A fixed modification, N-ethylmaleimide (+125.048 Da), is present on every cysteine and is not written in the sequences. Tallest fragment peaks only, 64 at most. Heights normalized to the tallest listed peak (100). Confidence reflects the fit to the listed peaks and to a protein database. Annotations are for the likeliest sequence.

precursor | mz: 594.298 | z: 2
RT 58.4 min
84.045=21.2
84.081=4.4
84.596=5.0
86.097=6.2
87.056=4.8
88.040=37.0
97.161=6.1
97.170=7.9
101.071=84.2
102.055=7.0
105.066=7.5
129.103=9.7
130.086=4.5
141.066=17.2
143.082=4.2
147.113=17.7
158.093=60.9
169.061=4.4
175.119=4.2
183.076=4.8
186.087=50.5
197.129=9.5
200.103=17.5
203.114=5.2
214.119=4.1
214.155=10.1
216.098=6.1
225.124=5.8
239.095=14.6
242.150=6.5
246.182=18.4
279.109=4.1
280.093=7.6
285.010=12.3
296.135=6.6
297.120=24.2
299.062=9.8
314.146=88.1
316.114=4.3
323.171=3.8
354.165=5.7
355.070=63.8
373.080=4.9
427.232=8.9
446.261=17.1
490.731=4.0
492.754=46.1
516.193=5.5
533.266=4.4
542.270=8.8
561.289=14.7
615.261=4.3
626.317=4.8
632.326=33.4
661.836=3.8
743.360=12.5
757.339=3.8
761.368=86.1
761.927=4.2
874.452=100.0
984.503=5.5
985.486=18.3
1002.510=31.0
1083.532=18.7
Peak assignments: 147.11 [y1]; 246.18 [y2]; 446.26 [y4]; 561.29 [y5]; 632.33 [y6]; 761.37 [y7]; 874.45 [y8]; 1002.51 [y9]; 186.09 [b2]; 314.15 [b3]; 427.23 [b4]; 129.10 [y1-H2O]; 130.09 [y1-NH3]; 743.36 [y7-H2O]; 984.50 [y9-H2O]; 985.49 [y9-NH3]; 492.75 [y9-H2O^2+]; 169.06 [b2-NH3]; 296.14 [b3-H2O]; 297.12 [b3-NH3]; 87.06 [a1]; 158.09 [a2]; 200.10 [int AQ]; 214.16 [int QI-CO]; 242.15 [int QI]; 316.11 [int EAD]; 84.05 [imm E-H2O]; 84.08 [imm K-NH3]; 86.10 [imm L/I]; 88.04 [imm D]; 101.07 [imm Q]; 102.06 [imm E]
Proposed peptide: NAQIEADAEVK (0.99)
Modifications: none
Monoisotopic mass: 1186.5830 Da
Bond coverage: 8 of 10
From protein: RanBP21 (Ranbp21, Q9BP41)
Protein positions: 482-492
Neutral mass: 1186.581 Da
Stretches of unproven order: N1-A2, A8-E9

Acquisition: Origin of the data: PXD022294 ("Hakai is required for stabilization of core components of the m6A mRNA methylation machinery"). This one is from Drosophila melanogaster. Experimental condition: strain: S2R+; material: cells; genotype: control knockdown (lacZ dsRNA). Digest: trypsin. Spectra were acquired by HCD fragmentation; the instrument was Q Exactive Plus.